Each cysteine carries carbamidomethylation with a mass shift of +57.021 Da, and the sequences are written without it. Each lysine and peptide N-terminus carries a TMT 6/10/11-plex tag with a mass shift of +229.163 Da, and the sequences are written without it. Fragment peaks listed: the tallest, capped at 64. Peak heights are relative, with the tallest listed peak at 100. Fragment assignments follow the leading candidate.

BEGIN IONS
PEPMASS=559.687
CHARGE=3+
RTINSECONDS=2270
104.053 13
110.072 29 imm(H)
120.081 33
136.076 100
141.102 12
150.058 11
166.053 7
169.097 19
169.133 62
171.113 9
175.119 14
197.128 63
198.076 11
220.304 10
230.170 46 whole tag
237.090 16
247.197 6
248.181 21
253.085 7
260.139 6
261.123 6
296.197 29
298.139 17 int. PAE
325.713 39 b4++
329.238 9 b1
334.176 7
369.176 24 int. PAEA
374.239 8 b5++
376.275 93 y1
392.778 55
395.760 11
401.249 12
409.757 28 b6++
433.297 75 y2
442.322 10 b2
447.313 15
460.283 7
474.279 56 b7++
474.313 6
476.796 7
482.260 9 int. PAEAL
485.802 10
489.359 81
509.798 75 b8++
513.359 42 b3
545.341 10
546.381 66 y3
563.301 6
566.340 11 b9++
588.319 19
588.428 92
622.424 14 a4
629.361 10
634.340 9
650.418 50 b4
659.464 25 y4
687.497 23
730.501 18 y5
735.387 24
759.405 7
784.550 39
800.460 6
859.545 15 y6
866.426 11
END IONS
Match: VLAHPAEALIGK, probability 99%
Modified residues: only the fixed ones
Formula: C72[13C]8H135N17[15N]2O19
Explained intensity: 45%
Protein match: histidine kinase (E8L03_16570, A0ABX6NIN4)
Residues: 196-207
Order not shown by the fragments: none

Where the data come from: The sample is from Oceanidesulfovibrio marinus. Sample details: run type: fraction series; strain: CS1; material: cells. Enzyme used for proteolysis: trypsin. Acquisition details: instrument Q Exactive Plus, fragmentation HCD.